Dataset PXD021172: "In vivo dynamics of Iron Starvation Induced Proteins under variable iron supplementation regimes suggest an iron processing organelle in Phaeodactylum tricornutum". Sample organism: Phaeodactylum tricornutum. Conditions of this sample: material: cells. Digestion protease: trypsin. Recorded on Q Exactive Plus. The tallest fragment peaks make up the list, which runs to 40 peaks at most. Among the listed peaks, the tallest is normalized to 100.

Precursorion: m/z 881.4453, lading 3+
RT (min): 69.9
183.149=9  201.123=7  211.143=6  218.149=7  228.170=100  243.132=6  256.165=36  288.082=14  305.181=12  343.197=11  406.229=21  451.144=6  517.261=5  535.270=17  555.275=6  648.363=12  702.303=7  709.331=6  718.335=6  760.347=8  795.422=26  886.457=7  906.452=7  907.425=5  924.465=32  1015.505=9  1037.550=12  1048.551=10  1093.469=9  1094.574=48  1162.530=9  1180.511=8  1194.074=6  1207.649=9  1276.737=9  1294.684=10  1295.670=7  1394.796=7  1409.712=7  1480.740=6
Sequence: (+57.02)-VVSTEQGKEFADSLGIEFLETSAK [0.75]
Assigned peaks:
| m/z | ion |
|---|---|
| 228.170 | a2 |
| 1094.574 | y10 |
| 256.165 | b2 |
| 924.465 | y8 |
| 795.422 | y7 |
| 406.229 | y4 |
| 535.270 | y5 |
| 305.181 | y3 |
| 1037.550 | y9 |
| 343.197 | b3 |
| 1294.684 | y12 |
| 1015.505 | b9 |
| 1207.649 | y11 |
| 886.457 | b8 |
| 218.149 | y2 |
| 201.123 | y2-NH3 |
| 906.452 | y8-H2O |
| 1409.712 | y13 |
| 1194.074 | y22 2+ |
| 718.335 | b13 2+ |
| 243.132 | int. IE |
| 1480.740 | y14 |
| 709.331 | b13-H2O 2+ |
| 555.275 | b5-H2O |
| 517.261 | y5-H2O |